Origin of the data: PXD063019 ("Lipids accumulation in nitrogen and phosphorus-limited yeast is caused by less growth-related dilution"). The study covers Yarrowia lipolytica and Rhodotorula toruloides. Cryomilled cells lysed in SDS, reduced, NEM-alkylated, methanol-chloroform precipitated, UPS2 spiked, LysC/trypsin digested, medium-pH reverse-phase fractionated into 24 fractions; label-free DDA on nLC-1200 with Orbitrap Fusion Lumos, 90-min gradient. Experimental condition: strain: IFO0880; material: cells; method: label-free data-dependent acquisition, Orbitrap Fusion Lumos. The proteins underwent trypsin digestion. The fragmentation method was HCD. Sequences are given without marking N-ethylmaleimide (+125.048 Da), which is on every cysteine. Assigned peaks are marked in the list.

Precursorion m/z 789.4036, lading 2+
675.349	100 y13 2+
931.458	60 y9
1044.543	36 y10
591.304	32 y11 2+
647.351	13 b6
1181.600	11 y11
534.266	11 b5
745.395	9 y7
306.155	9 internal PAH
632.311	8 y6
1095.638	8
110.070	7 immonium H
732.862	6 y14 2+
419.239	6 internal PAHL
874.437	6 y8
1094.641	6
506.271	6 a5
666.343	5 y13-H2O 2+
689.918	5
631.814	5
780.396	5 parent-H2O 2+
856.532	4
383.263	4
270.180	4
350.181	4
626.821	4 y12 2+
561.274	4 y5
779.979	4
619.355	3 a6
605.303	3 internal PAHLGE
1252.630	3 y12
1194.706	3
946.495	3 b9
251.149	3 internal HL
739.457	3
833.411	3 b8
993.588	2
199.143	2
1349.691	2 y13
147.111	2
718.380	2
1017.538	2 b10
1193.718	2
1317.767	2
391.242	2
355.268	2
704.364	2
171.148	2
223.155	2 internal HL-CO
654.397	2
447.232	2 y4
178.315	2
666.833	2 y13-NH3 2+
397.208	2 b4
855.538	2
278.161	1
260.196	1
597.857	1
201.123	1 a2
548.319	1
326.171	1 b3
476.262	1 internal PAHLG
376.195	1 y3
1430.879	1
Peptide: LDPAHLGEIANANSR
P(correct): 99%
Other possibilities: none
Elemental formula: C66H108N22O23; Bond coverage: 12 of 14; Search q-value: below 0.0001; Stretches of unproven order: N13-R15